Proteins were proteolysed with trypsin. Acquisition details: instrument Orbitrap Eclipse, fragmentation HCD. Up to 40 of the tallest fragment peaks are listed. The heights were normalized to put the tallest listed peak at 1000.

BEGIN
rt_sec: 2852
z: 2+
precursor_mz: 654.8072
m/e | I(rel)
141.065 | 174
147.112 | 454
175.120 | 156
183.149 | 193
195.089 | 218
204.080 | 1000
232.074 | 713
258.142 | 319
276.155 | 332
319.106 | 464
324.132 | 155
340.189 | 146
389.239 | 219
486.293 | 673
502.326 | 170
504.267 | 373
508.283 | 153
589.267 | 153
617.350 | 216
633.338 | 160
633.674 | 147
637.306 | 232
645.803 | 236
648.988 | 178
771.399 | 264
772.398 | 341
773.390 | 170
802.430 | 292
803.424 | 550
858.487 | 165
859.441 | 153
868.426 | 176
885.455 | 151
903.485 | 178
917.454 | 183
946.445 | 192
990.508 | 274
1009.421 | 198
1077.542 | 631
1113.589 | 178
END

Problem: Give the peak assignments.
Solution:
  204.080 a2
  232.074 b2
  258.142 int KE
  319.106 b3
  504.267 y4
  589.267 b11²⁺
  617.350 y5
  645.803 precursor-H2O²⁺
  802.430 y7
  903.485 y8
  990.508 y9
  1077.542 y10

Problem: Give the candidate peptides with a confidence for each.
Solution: C[Carbamidomethyl]ASSTGQLKEDL (very high)

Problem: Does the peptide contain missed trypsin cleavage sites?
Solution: 1 missed, following K9.

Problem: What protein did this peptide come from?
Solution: Inactive C-alpha-formylglycine-generating enzyme 2 (Sumf2, A0A9J7FWC9), residues 288 to 299; it is shared, with other genes numbering 2.